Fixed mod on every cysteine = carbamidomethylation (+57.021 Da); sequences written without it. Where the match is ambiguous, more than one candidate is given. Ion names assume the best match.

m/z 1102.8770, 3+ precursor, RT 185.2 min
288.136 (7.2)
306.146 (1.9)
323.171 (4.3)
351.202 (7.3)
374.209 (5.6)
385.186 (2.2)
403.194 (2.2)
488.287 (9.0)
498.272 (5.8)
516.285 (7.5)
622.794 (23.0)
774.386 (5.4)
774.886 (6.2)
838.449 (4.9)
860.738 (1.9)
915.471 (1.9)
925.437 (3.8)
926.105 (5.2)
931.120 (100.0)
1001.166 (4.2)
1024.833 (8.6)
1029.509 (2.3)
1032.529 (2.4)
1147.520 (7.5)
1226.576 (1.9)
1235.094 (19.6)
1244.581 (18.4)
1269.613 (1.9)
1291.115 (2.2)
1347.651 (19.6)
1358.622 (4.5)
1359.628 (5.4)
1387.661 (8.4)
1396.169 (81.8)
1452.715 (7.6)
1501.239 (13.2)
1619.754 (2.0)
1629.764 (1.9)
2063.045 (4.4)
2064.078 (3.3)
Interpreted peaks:
ion	m/z
b_3-H2O	288.136
b_3	306.146
internal-PPQ	323.171
b_4-H2O	385.186
b_4	403.194
a_5	488.287
b_5-H2O	498.272
b_5	516.285
y_10(2+)	622.794
b_8	838.449
y_26(3+)	1001.166
y_9	1147.520
y_10-H2O	1226.576
y_21(2+)	1235.094
y_10	1244.581
y_23(2+)	1347.651
y_11	1358.622
y_11 isotope	1359.628
y_24-NH3(2+)	1387.661
y_24(2+)	1396.169
b_26(2+)	1452.715
y_26(2+)	1501.239
y_14	1629.764
b_19	2063.045
What it could be: {"FSAPLPPQPWEGVRDASINPPMCLQDVER": "fairly confident"}
Monoisotopic mass: 3305.5962 Da
Backbone bonds with an ion: 10 of 28
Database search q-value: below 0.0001
Protein match: Carboxylesterase 3A (Ces3a, Q63880)
Organism: Mus musculus
Measured neutral mass: 3305.609 Da
Order taken from the database: F1-A3, P7-Q8, P9-D15, A16-I18, P21-D26, V27-R29

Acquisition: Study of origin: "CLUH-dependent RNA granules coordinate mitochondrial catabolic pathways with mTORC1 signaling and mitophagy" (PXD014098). The material is from Mus musculus. Experimental condition: material: primary hepatocytes; genotype: liver-specific Cluh knockout. Proteins were digested with trypsin. How were the spectra acquired? On Q Exactive, using HCD.